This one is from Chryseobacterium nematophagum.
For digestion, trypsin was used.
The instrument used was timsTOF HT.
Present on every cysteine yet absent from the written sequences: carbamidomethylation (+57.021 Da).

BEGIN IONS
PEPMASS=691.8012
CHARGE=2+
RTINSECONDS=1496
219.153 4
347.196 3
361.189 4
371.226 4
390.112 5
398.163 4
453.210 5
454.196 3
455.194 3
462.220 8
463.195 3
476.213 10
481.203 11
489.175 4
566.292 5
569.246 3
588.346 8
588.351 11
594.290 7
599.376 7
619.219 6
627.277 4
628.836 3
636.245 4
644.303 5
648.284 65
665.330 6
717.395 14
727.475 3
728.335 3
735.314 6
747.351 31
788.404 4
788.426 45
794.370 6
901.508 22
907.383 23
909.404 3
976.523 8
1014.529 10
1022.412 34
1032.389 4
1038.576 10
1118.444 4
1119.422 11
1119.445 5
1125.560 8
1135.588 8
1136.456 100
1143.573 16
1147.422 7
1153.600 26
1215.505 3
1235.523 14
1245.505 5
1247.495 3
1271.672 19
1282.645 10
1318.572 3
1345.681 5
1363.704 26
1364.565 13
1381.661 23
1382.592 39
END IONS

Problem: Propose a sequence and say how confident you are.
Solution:
- FVNDCVGEDAEK: 0.99

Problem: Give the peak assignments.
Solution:
219.153 a2
347.196 y3
361.189 b3
454.196 y8 2+
462.220 y4
476.213 b4
489.175 internal VNDC
619.219 b5-NH3
636.245 b5
648.284 y6
735.314 b6
747.351 y7
907.383 y8
1022.412 y9
1118.444 y10-H2O
1119.422 y10-NH3
1119.445 y10-H2O isotope
1136.456 y10
1235.523 y11
1382.592 prec

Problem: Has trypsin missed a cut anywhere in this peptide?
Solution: No.